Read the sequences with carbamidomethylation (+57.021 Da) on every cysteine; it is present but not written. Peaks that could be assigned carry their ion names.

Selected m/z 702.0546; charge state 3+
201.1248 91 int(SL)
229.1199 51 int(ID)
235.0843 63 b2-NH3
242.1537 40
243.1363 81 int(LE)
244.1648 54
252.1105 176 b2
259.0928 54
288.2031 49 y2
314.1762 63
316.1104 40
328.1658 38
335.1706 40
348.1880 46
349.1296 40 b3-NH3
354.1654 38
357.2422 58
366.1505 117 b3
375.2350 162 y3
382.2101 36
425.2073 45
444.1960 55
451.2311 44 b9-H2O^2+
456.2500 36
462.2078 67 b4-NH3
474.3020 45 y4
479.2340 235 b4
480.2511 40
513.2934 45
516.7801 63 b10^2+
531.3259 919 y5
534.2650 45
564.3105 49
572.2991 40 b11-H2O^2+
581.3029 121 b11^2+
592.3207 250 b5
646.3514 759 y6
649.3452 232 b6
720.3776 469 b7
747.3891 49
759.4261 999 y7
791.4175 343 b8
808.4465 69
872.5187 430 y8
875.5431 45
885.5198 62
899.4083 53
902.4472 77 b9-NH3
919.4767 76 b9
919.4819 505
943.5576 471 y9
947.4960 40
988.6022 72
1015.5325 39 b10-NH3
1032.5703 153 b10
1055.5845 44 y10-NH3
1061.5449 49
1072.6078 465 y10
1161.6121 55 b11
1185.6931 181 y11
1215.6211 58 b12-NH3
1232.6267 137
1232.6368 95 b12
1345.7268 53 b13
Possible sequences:
* NHNLIGAAQLEALIDGVSLR (very high)
Molecular formula: C91H154N28O29; Calculated monoisotopic mass: 2103.1437 Da; Precursor mass error: -0.8 ppm; Share of listed intensity explained: 80%; Residues the ladder does not order: N1-H2, L19-R20

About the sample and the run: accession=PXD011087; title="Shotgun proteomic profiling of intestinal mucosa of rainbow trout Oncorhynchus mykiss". Taxonomy: Oncorhynchus mykiss. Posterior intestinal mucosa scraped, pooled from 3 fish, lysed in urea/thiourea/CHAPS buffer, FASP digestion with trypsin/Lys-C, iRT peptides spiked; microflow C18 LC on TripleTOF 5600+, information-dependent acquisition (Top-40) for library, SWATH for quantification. Recorded for this sample: material: posterior intestinal mucosa; treatment: Yersinia ruckeri biotype 2 (A7959-11) bath exposure; time: 3 days post exposure; extract: FASP tryptic digest. Protease used: trypsin. Analysis was carried out on TripleTOF 5600.